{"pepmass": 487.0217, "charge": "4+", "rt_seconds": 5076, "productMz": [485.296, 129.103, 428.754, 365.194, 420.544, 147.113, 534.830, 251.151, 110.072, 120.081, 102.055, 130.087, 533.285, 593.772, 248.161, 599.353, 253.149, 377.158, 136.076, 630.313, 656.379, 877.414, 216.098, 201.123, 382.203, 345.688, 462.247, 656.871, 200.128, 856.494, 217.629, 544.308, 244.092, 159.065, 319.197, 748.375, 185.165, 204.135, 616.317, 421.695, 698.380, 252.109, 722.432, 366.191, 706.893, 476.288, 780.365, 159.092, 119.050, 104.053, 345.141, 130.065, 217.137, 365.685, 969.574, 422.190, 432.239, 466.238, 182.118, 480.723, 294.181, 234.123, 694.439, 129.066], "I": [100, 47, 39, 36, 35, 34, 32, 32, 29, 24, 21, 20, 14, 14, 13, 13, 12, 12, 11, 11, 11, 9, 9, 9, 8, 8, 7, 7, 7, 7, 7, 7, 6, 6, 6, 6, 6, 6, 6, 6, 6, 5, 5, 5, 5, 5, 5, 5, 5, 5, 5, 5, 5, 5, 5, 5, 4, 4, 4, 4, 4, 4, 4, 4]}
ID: IHNPATNEVIGRVPQATK, 99%
Theoretical neutral mass: 1944.0541 Da | Error: +1.8 ppm | Matched intensity: 66% | Organism: Homo sapiens
Annotation: 147.113 (y1) | 248.161 (y2) | 319.197 (y3) | 544.308 (y5) | 856.494 (y8) | 428.754 (y8^2+) | 485.296 (y9^2+) | 534.830 (y10^2+) | 599.353 (y11^2+) | 656.379 (y12^2+) | 706.893 (y13^2+) | 251.151 (b2) | 365.194 (b3) | 462.247 (b4) | 533.285 (b5) | 748.375 (b7) | 877.414 (b8) | 129.103 (y1-H2O) | 130.087 (y1-NH3) | 476.288 (y9-H2O^2+) | 698.380 (y13-NH3^2+) | 616.317 (b6-H2O) | 365.685 (b7-H2O^2+) | 216.098 (TN internal) | 244.092 (NE internal) | 252.109 (HN internal) | 345.141 (TNE internal) | 102.055 (E immonium) | 110.072 (H immonium)

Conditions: Species: Homo sapiens. Recorded for this sample: method: Q Exactive, LC-MS/MS. Frag. method: HCD.